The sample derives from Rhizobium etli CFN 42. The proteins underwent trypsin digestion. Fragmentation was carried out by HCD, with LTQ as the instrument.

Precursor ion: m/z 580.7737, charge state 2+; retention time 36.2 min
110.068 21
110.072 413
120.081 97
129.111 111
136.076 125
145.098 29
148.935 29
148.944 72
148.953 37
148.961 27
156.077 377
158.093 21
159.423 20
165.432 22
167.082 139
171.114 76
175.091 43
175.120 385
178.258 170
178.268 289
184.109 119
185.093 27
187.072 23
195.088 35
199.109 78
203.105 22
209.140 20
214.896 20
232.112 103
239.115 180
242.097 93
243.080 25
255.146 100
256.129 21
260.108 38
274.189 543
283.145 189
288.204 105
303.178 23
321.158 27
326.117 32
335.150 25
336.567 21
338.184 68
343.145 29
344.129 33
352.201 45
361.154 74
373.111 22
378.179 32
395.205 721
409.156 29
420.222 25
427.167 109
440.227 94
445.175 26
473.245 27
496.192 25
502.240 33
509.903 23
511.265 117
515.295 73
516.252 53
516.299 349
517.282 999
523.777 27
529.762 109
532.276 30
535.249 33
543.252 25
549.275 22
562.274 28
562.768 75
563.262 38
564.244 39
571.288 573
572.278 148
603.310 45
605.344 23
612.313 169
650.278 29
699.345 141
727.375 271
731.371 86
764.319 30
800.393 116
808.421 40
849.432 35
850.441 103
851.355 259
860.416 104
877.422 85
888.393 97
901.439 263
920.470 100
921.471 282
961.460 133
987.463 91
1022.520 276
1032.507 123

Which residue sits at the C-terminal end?
Histidine, symbol H.

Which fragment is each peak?
156.077 y1 +H | 255.146 y2 +V | 440.227 y4 +AN | 511.265 y5 +A | 612.313 y6 +T | 699.345 y7 +S | 800.393 y8 +T | 901.439 y9 +T | 260.108 b2 +QM | 361.154 b3 +T | 650.278 b6 +TST | 242.097 b2-H2O | 243.080 b2-NH3 | 343.145 b3-H2O | 344.129 b3-NH3 | 445.175 b4-NH3 | 888.393 b9-H2O | 987.463 b10-H2O | 232.112 a2 | 110.072 immonium H

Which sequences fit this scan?
QMTTSTAANVH
Probability correct: 99%

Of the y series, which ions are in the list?
y1, y2, y4, y5, y6, y7, y8 and y9.